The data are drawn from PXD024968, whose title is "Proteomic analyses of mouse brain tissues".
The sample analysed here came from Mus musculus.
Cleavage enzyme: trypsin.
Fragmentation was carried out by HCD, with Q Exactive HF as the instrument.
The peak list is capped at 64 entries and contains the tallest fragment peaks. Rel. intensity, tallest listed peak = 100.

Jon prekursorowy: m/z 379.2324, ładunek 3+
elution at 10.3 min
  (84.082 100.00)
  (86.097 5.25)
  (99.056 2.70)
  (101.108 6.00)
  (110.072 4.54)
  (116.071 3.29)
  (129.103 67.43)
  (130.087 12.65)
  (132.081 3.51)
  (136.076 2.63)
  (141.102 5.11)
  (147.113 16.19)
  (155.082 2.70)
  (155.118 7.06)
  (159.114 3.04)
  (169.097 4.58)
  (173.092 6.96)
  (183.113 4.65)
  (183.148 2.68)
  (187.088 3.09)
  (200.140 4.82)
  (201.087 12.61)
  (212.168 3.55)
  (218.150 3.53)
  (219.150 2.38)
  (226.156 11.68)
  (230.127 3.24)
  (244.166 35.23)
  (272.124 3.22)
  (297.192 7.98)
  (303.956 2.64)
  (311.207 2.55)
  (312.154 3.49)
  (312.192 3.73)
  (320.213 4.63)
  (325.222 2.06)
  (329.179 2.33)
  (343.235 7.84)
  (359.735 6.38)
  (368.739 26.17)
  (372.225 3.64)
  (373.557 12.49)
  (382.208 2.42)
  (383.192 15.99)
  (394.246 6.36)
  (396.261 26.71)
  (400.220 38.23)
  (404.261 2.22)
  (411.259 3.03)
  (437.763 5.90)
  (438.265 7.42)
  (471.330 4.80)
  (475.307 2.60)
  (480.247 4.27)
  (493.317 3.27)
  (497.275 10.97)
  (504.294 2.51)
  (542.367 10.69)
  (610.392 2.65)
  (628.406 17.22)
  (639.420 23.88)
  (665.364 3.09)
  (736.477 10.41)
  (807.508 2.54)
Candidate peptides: {"KAEAPPAKVPK": "99%"}
Theoretical neutral mass: 1134.6761 Da | Share of listed intensity explained: 84% | Bond coverage: 10 of 10 | From protein: Titin (Ttn, A2ASS6) | Neutral mass: 1134.675 Da | Order taken from the database: none
Fragment matches: y1 147.113, y2 244.166, y3 343.235, y4 471.330, y5 542.367, y6 639.420, y6++ 320.213, y7 736.477, y7++ 368.739, y8 807.508, y8++ 404.261, y10++ 504.294, b2 200.140, b3 329.179, b4 400.220, b5 497.275, b7 665.364, y1-H2O 129.103, y1-NH3 130.087, y2-H2O 226.156, y3-H2O 325.222, b2-NH3 183.113, b3-NH3 312.154, b4-H2O 382.208, b4-NH3 383.192, b5-NH3 480.247, b9-H2O++ 437.763, a1 101.108, a4 372.225, precursor-NH3+++ 373.557, AP-CO internal 141.102, AP internal 169.097, AE-CO internal 173.092, AE internal 201.087, AEA internal 272.124, PAK internal 297.192, PPAK internal 394.246, PAKV internal 396.261, PPAKV internal 493.317, Imm-K-NH3 84.082